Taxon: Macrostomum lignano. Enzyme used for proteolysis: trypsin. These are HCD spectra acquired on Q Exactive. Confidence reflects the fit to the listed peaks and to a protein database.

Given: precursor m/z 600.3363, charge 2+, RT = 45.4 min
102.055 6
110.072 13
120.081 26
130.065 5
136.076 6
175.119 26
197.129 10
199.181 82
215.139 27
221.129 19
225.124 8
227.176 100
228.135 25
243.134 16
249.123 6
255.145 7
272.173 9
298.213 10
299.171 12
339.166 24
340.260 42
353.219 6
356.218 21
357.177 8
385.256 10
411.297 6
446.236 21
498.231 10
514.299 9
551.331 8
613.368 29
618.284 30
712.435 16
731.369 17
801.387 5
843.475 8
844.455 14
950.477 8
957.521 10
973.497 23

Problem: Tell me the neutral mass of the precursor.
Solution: Evaluating 2 × (m/z − 1.00728) gives 1198.658 Da.

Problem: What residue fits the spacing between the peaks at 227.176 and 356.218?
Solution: A gap of 129.042 fits glutamate (E), residue mass 129.043.

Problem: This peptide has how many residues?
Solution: 11 residues long.

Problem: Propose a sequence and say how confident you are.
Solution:
1) LIELLGDGVDR [99%]

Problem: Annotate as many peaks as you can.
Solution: 175.119 -> y1; 446.236 -> y4; 618.284 -> y6; 731.369 -> y7; 844.455 -> y8; 973.497 -> y9; 227.176 -> b2; 356.218 -> b3; 199.181 -> a2; 215.139 -> int(IE-CO); 225.124 -> int(IE-H2O); 243.134 -> int(IE); 102.055 -> Imm-E

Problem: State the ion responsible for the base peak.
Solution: The peak at m/z 227.176 is b2: the first 2 residues (LI), charge 1+.